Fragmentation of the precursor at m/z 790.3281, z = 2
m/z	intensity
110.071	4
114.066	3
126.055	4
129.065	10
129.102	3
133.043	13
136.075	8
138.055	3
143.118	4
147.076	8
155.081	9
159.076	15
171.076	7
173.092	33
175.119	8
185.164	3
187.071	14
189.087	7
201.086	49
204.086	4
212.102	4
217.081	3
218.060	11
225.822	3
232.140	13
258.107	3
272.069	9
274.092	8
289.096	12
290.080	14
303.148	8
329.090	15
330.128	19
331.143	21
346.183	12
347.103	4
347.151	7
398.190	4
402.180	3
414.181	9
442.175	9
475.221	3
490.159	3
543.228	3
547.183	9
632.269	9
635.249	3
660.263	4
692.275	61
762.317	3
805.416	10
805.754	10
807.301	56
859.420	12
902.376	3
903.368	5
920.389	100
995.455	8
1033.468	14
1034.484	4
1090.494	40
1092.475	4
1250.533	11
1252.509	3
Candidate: AEEC(+57.02)GILN(+0.98)GC(+57.02)ENGR
Estimated confidence: near certain
Close rivals: none close
Modifications: carbamidomethylation on C4, deamidation on N8 and carbamidomethylation on C10 | Mass error: +0.9 ppm | Backbone bonds with an ion: 12 of 13 | Observed mass: 1578.642 Da
Marked peaks:
| m/z | ion |
|---|---|
| 133.043 | immonium C(cam) |
| 173.092 | a2 |
| 175.119 | y1 |
| 201.086 | b2 |
| 218.060 | internal C(+57.02)G |
| 232.140 | y2 |
| 272.069 | internal EC(+57.02)-H2O |
| 290.080 | internal EC(+57.02) |
| 329.090 | internal EC(+57.02)G-H2O |
| 330.128 | b3 |
| 331.143 | internal C(+57.02)GI |
| 346.183 | y3 |
| 347.103 | internal EC(+57.02)G |
| 475.221 | y4 |
| 490.159 | b4 |
| 547.183 | b5 |
| 632.269 | a6 |
| 635.249 | y5 |
| 660.263 | b6 |
| 692.275 | y6 |
| 807.301 | y7 |
| 902.376 | y8-H2O |
| 903.368 | y8-NH3 |
| 920.389 | y8 |
| 1033.468 | y9 |
| 1090.494 | y10 |
| 1250.533 | y11 |

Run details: Origin (species): Homo sapiens. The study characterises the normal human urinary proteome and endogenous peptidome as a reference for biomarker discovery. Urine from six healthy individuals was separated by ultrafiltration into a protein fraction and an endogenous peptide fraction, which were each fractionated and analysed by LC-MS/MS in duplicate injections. The data were collected using HCD fragmentation.